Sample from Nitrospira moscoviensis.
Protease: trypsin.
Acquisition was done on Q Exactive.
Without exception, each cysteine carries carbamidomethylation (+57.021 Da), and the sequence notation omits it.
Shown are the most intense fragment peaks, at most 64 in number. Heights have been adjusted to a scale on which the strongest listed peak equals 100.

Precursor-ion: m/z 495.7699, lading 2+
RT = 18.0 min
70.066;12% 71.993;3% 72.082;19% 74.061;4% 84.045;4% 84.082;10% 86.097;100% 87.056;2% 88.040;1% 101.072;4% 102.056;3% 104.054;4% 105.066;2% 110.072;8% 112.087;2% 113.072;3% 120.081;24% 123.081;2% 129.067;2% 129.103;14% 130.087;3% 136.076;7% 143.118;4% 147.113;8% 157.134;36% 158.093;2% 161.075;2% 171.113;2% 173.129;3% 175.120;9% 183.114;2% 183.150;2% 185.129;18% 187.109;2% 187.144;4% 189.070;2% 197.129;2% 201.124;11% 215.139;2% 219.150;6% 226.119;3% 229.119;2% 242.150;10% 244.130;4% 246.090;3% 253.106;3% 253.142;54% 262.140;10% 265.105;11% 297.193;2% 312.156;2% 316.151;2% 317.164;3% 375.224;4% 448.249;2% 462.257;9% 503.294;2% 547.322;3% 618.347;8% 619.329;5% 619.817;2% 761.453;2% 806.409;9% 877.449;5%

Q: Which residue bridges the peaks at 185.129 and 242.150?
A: The match is glycine (G): gap 57.021, residue mass 57.021.

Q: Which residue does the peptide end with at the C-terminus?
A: K = lysine.

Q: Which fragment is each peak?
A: {"147.11": "y1 +K", "262.14": "y2 +D", "375.22": "y3 +I", "462.26": "y4 +S", "618.35": "y6 +GV", "806.41": "y8 +GM", "877.45": "y9 +A", "185.13": "b2 +LA", "242.15": "b3 +G", "129.10": "y1-H2O", "130.09": "y1-NH3", "244.13": "y2-H2O", "157.13": "a2", "101.07": "int. AG-CO", "129.07": "int. AG", "161.08": "int. GM-CO", "173.13": "int. SI-CO", "183.11": "int. SI-H2O", "187.11": "int. VS", "189.07": "int. GM", "201.12": "int. SI", "229.12": "int. ID", "246.09": "int. GMG", "316.15": "int. SID", "72.08": "V immonium", "84.08": "K-NH3 immonium", "86.10": "L/I immonium", "88.04": "D immonium", "104.05": "M immonium"}

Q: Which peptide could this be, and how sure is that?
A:
* LAGMGVSIDK | 99%

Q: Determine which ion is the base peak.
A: The peak at m/z 86.097 comes from L/I immonium, that is, the immonium ion of leucine or isoleucine.

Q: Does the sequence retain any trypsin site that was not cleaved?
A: No site was missed.

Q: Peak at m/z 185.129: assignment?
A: The annotation at m/z 185.129 is b2, which stands for the first 2 residues (LA), charge 1+.

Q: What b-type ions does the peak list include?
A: b2 and b3.